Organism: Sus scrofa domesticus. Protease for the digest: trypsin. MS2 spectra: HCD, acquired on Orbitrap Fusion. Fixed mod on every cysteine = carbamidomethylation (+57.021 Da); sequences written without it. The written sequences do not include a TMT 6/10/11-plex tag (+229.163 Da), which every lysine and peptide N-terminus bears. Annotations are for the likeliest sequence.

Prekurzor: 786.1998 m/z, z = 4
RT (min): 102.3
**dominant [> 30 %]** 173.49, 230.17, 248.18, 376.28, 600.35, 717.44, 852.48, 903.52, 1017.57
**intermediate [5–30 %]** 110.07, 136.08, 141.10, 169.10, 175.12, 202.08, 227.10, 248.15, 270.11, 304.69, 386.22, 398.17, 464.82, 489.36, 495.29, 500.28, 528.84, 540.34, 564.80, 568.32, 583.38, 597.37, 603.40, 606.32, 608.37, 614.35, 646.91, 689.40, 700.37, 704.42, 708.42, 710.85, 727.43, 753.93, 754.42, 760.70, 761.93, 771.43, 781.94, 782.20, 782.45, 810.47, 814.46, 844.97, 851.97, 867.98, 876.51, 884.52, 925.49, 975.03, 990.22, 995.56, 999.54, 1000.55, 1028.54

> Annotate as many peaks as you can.
376.28 -> y1 +K | 689.40 -> y8++ | 810.47 -> y10++ +LE | 867.98 -> y11++ +D | 925.49 -> y12++ +D | 975.03 -> y13++ +V | 464.82 -> b4++ | 528.84 -> b5++ +Q | 597.37 -> b6++ +H | 646.91 -> b7++ +V | 704.42 -> b8++ +D | 761.93 -> b9++ +D | 608.37 -> y6-H2O++ | 781.94 -> precursor-NH3++++ | 110.07 -> imm(H) | 230.17 -> whole tag | 782.20 -> precursor-NH3++++ isotope | 782.45 -> precursor-NH3++++ 2nd isotope

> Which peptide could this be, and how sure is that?
VKLEQHVDDLEGSLEQ(deam)EKK
How sure: highly likely

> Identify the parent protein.
Myosin-7 (MYH7, P79293), residues 1025 to 1043 (other genes whose proteins hold it: 15).